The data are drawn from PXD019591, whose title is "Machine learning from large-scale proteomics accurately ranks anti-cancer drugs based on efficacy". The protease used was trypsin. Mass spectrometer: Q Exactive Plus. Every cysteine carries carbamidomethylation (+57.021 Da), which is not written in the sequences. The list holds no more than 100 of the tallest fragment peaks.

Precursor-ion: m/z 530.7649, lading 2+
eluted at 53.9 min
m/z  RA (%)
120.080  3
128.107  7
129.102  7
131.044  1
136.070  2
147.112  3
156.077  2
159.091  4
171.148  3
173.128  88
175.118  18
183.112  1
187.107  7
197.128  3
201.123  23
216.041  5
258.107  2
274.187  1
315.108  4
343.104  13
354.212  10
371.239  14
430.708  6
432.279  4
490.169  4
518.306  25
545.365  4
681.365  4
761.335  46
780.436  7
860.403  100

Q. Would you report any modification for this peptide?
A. Yes, phosphorylation on Y4.

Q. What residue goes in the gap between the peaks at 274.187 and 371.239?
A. Gap of 97.052 observed, consistent with residue mass 97.053 for proline (P).

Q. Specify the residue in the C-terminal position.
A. Arginine, symbol R.

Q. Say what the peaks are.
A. 175.118 is y1, 274.187 is y2, 371.239 is y3, 518.306 is y4, 761.335 is y5, 860.403 is y6, 430.708 is y6^2+, 201.123 is b2, 354.212 is y3-17, 183.112 is b2-18, 173.128 is a2, 197.128 is int PV, 315.108 is int VY(ph)-28, 343.104 is int VY(ph), 490.169 is int VY(ph)F, 120.080 is imm. F, 216.041 is imm. Y(ph)

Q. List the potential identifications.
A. TVVY(ph)FPVR
Confidence: confident, 99%

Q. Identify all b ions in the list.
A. b2.